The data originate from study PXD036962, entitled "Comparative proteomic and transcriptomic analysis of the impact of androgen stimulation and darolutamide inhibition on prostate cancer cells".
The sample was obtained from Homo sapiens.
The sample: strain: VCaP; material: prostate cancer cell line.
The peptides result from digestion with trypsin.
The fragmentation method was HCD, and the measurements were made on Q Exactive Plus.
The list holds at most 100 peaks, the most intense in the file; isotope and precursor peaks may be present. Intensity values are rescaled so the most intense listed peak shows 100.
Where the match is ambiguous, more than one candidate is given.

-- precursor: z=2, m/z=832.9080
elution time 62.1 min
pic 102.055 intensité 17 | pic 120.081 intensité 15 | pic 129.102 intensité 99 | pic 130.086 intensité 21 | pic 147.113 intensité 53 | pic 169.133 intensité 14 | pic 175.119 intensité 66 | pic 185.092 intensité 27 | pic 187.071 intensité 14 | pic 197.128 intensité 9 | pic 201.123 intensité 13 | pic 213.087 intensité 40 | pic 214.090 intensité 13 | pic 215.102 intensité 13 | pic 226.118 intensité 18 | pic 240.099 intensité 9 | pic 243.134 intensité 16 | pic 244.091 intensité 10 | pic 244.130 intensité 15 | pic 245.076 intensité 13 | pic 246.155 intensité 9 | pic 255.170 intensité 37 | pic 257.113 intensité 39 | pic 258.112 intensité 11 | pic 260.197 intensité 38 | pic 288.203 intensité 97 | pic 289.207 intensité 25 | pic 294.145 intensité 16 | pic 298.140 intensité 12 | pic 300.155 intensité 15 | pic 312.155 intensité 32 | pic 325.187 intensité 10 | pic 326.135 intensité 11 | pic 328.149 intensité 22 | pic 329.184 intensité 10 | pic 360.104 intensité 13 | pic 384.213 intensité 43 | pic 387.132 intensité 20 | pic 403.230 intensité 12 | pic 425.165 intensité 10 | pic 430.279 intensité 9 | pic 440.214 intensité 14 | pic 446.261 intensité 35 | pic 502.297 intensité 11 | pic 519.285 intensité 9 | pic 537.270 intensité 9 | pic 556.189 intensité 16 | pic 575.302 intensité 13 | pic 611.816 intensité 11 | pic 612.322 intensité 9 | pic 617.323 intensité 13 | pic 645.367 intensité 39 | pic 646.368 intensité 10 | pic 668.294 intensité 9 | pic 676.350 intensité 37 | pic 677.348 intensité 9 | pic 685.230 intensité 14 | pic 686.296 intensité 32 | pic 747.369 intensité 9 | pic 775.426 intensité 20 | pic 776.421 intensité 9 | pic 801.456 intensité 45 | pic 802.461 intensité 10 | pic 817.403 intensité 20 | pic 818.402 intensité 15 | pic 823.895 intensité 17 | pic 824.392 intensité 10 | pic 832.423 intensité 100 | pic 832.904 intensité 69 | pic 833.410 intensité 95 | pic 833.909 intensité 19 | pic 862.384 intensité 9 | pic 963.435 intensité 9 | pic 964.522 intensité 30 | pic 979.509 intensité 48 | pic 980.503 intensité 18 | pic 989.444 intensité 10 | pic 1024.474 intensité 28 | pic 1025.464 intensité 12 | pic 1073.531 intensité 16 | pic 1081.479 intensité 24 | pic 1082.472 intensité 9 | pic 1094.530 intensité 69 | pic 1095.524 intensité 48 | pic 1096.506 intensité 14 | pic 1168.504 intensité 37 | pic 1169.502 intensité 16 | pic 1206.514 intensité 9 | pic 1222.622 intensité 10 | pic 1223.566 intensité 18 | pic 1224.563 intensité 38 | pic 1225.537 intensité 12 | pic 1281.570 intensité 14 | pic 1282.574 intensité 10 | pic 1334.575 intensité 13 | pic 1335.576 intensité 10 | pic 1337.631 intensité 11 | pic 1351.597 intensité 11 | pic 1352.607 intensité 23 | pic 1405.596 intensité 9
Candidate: (fo)-IDADKDGFVTEGELK [very likely, 85%]; or something else [long shot, 15%]
Formula: C72H113N17O28 | Precursor mass error: +4.4 ppm | Share of listed intensity explained: 37% | Backbone bonds with an ion: 11 of 14 | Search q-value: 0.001
Peak labels: imm E at 102.055 | imm F at 120.081 | y1-H2O at 129.102 | y1-NH3 at 130.086 | y1 at 147.113 | b2 at 257.113 | y2 at 260.197 | a3 at 300.155 | b3 at 328.149 | b4-H2O at 425.165 | y4 at 446.261 | y5 at 575.302 | y11²⁺ at 611.816 | y11²⁺ 13C at 612.322 | b6-H2O at 668.294 | y6 at 676.350 | y6 13C at 677.348 | b6 at 686.296 | y7 at 775.426 | p-H2O²⁺ at 823.895 | p-H2O²⁺ 13C at 824.392 | p²⁺ at 832.904 | p²⁺ 13C at 833.410 | p²⁺ 13C2 at 833.909 | y9 at 979.509 | b9 at 989.444 | y10 at 1094.530 | y11 at 1222.622 | b13 at 1405.596